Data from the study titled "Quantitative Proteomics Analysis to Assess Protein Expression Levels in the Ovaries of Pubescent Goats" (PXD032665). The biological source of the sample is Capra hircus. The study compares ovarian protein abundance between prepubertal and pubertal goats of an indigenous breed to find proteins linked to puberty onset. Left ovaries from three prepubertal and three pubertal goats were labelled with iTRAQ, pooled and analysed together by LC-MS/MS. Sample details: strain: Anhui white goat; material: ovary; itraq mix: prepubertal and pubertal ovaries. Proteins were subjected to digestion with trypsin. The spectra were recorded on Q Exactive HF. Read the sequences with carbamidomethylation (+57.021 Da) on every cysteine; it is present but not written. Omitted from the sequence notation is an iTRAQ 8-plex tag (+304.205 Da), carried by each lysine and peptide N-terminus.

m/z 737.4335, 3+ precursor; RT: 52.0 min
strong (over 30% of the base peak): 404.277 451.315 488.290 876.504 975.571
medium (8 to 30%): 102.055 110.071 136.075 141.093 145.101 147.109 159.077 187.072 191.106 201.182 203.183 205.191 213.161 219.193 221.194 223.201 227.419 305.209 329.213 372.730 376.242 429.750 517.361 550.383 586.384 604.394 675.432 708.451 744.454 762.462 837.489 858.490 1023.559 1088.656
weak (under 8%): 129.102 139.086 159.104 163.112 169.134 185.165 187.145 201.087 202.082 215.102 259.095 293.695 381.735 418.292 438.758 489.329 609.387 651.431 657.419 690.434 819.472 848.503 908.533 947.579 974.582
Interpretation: VLSASNVLVDAEGTVK
Est. probability: 0.99
Mods: only the fixed ones
Error: +0.3 ppm
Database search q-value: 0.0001
Neutral mass: 2209.279 Da
Stretches of unproven order: none
Peak assignments:
  102.055 immonium E
  159.077 internal-SA
  187.072 internal-DA
  201.087 internal-AE
  202.082 internal-SN
  215.102 internal-VD
  305.209 intact tag
  404.277 b1
  451.315 y1
  517.361 b2
  550.383 y2
  586.384 b3-H2O
  604.394 b3
  651.431 y3
  657.419 b4-H2O
  675.432 b4
  690.434 y4-H2O
  708.451 y4
  744.454 b5-H2O
  762.462 b5
  837.489 y5
  858.490 b6-H2O
  876.504 b6
  908.533 y6
  947.579 a7
  975.571 b7
  1023.559 y7
  1088.656 b8